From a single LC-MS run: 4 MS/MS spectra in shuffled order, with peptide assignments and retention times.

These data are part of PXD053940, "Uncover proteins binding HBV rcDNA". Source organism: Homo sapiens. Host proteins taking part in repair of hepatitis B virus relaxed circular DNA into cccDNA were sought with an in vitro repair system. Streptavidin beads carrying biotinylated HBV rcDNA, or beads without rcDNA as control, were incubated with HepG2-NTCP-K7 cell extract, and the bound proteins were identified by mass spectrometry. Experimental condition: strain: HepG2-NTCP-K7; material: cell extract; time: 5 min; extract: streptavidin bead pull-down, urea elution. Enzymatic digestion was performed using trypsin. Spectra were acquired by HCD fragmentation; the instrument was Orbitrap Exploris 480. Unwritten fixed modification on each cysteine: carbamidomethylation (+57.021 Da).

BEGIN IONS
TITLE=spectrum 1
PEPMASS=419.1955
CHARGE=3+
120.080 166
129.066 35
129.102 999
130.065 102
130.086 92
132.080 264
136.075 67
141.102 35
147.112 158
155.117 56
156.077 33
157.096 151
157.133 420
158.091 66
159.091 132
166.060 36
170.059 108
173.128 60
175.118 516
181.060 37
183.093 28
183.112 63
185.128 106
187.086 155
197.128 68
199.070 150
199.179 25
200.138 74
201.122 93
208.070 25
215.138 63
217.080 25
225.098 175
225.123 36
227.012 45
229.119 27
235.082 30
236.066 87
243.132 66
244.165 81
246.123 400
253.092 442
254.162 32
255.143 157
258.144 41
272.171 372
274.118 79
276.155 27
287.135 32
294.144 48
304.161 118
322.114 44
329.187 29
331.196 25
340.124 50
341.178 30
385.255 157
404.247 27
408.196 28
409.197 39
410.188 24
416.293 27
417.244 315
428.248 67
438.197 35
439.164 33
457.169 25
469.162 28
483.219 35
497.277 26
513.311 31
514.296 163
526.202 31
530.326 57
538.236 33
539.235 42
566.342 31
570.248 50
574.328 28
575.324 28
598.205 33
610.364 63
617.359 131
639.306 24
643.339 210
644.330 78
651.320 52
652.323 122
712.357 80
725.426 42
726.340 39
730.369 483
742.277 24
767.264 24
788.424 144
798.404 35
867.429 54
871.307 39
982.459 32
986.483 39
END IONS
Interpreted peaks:
  175.118 y(1)
  272.171 y(2)
  385.255 y(3)
  514.296 y(4)
  643.339 y(5)
  730.369 y(6)
  867.429 y(7)
  982.459 y(8)
  274.118 b(2)
  526.202 b(4)
  742.277 b(6)
  158.091 y(1)-NH3
  254.162 y(2)-H2O
  255.143 y(2)-NH3
  712.357 y(6)-H2O
  483.219 y(8)-NH3++
  246.123 a(2)
  322.114 int(DHS-H2O)
  340.124 int(DHS)
  159.091 imm. W
Leading candidate: SWDHSEELPR
Confidence: 99%
Retention time: 26.7 min

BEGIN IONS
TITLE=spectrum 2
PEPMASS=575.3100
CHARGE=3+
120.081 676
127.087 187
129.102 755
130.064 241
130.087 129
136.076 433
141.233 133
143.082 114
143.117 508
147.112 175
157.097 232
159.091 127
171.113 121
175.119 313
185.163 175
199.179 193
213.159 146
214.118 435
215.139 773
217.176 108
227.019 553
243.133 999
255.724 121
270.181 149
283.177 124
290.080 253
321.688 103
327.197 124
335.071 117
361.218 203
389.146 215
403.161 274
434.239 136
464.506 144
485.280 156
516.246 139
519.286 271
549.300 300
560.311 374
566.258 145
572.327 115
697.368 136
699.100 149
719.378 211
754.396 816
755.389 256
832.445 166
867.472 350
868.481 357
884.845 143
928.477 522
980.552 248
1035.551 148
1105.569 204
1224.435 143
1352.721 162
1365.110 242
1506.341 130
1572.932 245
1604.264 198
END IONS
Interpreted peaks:
  175.119 y(1)
  361.218 y(3)
  560.311 y(6)
  697.368 y(7)
  754.396 y(8)
  867.472 y(9)
  434.239 y(9)++
  980.552 y(10)
  243.133 b(2)
  485.280 y(5)-H2O
  215.139 a(2)
  389.146 int(EVC)
  403.161 int(CEL)
  516.246 int(CELL)
  868.481 y(9) isotope
Leading candidate: LEVCELLLGHGAAVSR
Confidence: 99%
Retention time: 54.3 min

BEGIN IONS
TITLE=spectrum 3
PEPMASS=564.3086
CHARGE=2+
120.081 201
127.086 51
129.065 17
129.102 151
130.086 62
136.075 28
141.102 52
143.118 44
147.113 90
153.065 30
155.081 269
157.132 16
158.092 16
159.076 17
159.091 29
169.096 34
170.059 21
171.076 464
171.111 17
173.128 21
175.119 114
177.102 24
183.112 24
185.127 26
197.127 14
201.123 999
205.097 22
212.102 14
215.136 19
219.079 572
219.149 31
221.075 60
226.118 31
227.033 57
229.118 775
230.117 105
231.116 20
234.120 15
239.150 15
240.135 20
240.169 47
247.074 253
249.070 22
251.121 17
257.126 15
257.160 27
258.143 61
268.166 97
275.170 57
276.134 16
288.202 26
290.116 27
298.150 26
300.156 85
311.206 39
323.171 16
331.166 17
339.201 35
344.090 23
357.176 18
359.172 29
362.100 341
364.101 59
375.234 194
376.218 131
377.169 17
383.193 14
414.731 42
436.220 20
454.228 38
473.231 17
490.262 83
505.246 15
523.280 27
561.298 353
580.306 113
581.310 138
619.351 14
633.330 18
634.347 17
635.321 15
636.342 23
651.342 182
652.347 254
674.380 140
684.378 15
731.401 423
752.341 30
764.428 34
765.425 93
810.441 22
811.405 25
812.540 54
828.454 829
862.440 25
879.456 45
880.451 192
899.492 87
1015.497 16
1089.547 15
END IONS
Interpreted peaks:
  175.119 y(1)
  288.202 y(2)
  375.234 y(3)
  490.262 y(4)
  561.298 y(5)
  674.380 y(6)
  731.401 y(7)
  828.454 y(8)
  414.731 y(8)++
  899.492 y(9)
  229.118 b(2)
  300.156 b(3)
  454.228 b(5)
  158.092 y(1)-NH3
  473.231 y(4)-NH3
  810.441 y(8)-H2O
  436.220 b(5)-H2O
  201.123 a(2)
  127.086 int(PG-CO)
  141.102 int(AP-CO)
  143.118 int(GI-CO)
  155.081 int(PG)
  157.132 int(LA-CO)
  169.096 int(AP)
  171.111 int(GI)
  185.127 int(LA)
  226.118 int(APG)
  268.166 int(PGI)
  339.201 int(LAPG)
  357.176 int(GIAD)
Leading candidate: DLAPGIADSLR
Confidence: 99%
Probable second peptide in the scan: DMDIAGFTQK, charge 2, m/z 563.27; its peaks: y(1) 147.113, b(2) 247.074, y(2) 275.170, b(3) 362.100, y(3) 376.218, y(5) 580.306, y(6) 651.342, y(7) 764.428, y(8) 879.456
Retention time: 46.3 min

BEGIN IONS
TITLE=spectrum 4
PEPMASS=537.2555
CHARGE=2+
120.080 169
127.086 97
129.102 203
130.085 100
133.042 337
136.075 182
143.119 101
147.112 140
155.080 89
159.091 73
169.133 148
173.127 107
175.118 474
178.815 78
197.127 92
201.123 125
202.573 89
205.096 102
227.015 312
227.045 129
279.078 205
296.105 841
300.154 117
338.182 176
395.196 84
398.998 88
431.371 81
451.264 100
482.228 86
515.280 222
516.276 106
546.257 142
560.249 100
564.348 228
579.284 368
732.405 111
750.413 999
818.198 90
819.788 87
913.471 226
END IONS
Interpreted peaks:
  175.118 y(1)
  338.182 y(2)
  451.264 y(3)
  564.348 y(4)
  750.413 y(6)
  913.471 y(7)
  732.405 y(6)-H2O
  133.042 a(1)
  296.105 a(2)
  300.154 int(GEI)
  136.075 imm. Y
Leading candidate: CYGEILYR
Confidence: 99%
Retention time: 37.5 min